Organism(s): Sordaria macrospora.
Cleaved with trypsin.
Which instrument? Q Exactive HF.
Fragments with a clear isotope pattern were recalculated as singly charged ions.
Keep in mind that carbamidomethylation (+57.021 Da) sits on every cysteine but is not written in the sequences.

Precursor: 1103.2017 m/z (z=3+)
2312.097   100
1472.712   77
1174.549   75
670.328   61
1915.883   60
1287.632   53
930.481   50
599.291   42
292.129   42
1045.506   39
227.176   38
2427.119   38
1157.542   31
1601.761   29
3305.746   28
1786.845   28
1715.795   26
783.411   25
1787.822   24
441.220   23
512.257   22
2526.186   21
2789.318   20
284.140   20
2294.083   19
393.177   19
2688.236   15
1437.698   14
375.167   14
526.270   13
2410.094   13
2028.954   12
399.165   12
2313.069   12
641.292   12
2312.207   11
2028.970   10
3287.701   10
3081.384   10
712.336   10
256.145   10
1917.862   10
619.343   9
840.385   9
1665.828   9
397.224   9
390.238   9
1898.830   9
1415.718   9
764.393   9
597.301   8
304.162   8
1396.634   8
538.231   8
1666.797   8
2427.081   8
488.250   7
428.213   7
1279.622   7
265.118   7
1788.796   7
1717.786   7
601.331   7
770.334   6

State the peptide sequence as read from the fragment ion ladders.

The 3+ precursor at m/z 1103.2017 corresponds to a neutral mass of 3306.583 Da.

y series, C-terminal end first, starting from the mass of water plus a proton (19.018):
y2 304.162: +285.144 = possibly E + R, or V + W
y3 441.220: +137.058 = H
y4 512.257: +71.037 = A
y5 599.291: +87.034 = S
y6 670.328: +71.037 = A
y7 783.411: +113.083 = L/I
y8 930.481: +147.070 = F
y9 1045.506: +115.025 = D
y10 1174.549: +129.043 = E
y11 1287.632: +113.083 = L/I
y13 1472.712: +185.080 = possibly A + N, or G + Q
y14 1601.761: +129.049 = E
y15 1715.795: +114.034 = N
y16 1786.845: +71.050 = A
y17 1915.883: +129.038 = E
y18 2028.970: +113.087 = L/I
y20 2312.097: +283.127 = possibly P + W
y21 2427.119: +115.022 = D
y22 2526.186: +99.067 = V
Intact peptide (MH+) less the final y ion: 781.40 = residues left unassigned

b ions read from the N-terminal end; the starting point is a proton (1.007):
b2 227.176: +226.169 = maybe L/I + L/I
b3 390.238: +163.062 = Y
b5 619.343: +229.105 = possibly Q + T
b? 1279.622: +660.279 = residues left unassigned

Joining the ladders at b 619.343 and y 2526.186: 163.07 = Y

These steps get as far as <gap 226.169>Y<gap 229.105>YVD<gap 283.127>LEANE<gap 185.080>LEDFLASAH<gap 285.144>, leaving the gaps open. Leu and Ile weigh the same, so both are written L.

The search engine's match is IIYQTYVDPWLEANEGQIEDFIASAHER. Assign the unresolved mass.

226.169: II, 226.168 by calculation
229.105: QT, 229.106 by calculation
283.127: PW, 283.132 by calculation
185.080: GQ, 185.080 by calculation
285.144: ER, 285.144 by calculation
Its calculated mass is 3306.583 Da, and the precursor gives 3306.583.

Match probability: 0.99
Assignments:
  2312.097 y20
  1472.712 y13
  1174.549 y10
  670.328 y6
  1915.883 y17
  1287.632 y11
  930.481 y8
  599.291 y5
  292.129 internal YQ
  1045.506 y9
  227.176 b2
  2427.119 y21
  1601.761 y14
  1786.845 y16
  1715.795 y15
  783.411 y7
  441.220 y3
  512.257 y4
  2526.186 y22
  284.140 internal PW
  2294.083 y20-H2O
  393.177 internal YQT
  375.167 internal YQT-H2O
  526.270 internal PWLE
  2410.094 y21-NH3
  399.165 internal DPW
  2028.970 y18
  3081.384 y26
  256.145 internal PW-CO
  619.343 b5
  397.224 internal PWL
  390.238 b3
  1898.830 y17-NH3
  764.393 b6-H2O
  597.301 internal PWLEA
  304.162 y2
  428.213 internal LEAN
  1279.622 b10
  265.118 internal TY
  601.331 b5-H2O